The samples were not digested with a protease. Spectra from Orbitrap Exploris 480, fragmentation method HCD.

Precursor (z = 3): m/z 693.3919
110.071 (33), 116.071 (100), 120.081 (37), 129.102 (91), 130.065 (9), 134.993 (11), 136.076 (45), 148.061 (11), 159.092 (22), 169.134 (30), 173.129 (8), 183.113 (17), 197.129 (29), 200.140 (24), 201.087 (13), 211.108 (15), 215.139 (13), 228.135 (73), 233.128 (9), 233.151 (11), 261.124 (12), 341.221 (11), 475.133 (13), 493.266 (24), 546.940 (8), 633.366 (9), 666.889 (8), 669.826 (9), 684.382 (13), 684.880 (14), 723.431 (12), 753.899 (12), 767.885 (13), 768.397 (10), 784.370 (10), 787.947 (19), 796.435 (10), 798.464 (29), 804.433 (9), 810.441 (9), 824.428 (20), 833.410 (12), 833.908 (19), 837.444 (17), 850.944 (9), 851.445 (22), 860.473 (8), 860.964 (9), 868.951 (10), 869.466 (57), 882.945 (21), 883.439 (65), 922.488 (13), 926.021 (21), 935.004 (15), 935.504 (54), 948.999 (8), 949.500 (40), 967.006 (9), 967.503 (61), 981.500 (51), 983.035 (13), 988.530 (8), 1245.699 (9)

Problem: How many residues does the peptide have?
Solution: It has 17 residues.

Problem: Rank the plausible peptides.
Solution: LNLYELKEGRQIKPYTL (prob. 0.99)

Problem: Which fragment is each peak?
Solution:
| m/z | ion |
|---|---|
| 136.076 | Y immonium |
| 200.140 | a2 |
| 211.108 | b2-17 |
| 215.139 | y2-18 |
| 228.135 | b2 |
| 233.151 | y2 |
| 341.221 | b3 |
| 493.266 | y4 |
| 666.889 | y11^2 |
| 723.431 | y12^2 |
| 787.947 | y13^2 |
| 860.473 | y14-18^2 |
| 860.964 | y14-17^2 |
| 869.466 | y14^2 |
| 926.021 | y15^2 |
| 983.035 | y16^2 |

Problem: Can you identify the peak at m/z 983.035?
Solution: m/z 983.035 is labelled y16^2, which refers to the last 16 residues (NLYELKEGRQIKPYTL), charge 2+.

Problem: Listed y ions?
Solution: y2, y4, y11, y12, y13, y14, y15 and y16.

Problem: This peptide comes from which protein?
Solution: Proteasome subunit beta type-3 (PSMB3, P49720, Homo sapiens), residues 71 to 87.

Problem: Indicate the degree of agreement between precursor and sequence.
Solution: The mass error is -1.6 ppm, as the calculated m/z is 693.3930.